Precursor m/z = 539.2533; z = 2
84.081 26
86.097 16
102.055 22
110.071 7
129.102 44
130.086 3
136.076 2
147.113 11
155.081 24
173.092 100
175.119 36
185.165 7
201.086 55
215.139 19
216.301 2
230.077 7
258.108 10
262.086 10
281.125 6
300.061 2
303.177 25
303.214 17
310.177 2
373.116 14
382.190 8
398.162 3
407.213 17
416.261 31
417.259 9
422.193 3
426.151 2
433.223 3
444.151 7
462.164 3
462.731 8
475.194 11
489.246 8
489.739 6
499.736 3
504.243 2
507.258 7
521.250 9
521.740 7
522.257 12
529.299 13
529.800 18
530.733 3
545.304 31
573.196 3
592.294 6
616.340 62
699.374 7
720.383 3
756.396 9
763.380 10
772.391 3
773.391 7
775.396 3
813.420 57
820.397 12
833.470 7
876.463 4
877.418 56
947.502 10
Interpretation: AEGGM[+15.9949]AEIQR
Posterior probability: 99%
Lower-ranked matches: none
Chemical formula: C42H72N14O17S
Calculated monoisotopic mass: 1076.4921 Da
Precursor mass error: -0.0 ppm
Intensity explained: 60%
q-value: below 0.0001
Protein match: Glutamine synthetase (A0A7M7T9S9)
Residues: 307-316
Taxon: Nasonia vitripennis
Neutral mass: 1076.492 Da
Order not shown by the fragments: A1-E2
Annotation: 173.092 = a2 | 616.340 = y5 | 813.420 = y8-CH4SO | 877.418 = y8 | 201.086 = b2 | 175.119 = y1 | 545.304 = y4 | 416.261 = y3 | 303.177 = y2 | 102.055 = immonium E | 86.097 = immonium L/I | 820.397 = y7 | 763.380 = y6 | 258.108 = b3 | 262.086 = GGM[+15.9949] internal | 756.396 = y7-CH4SO | 382.190 = y6++ | 444.151 = b5-H2O | 699.374 = y6-CH4SO | 462.164 = b5

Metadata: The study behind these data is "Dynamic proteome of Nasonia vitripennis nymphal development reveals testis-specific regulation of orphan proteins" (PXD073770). Sample: Nasonia vitripennis. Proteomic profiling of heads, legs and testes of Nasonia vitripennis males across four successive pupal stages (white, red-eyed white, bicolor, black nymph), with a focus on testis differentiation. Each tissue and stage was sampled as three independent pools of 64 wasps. The digest was prepared with trypsin. Measurements were performed with Q Exactive HF as the instrument.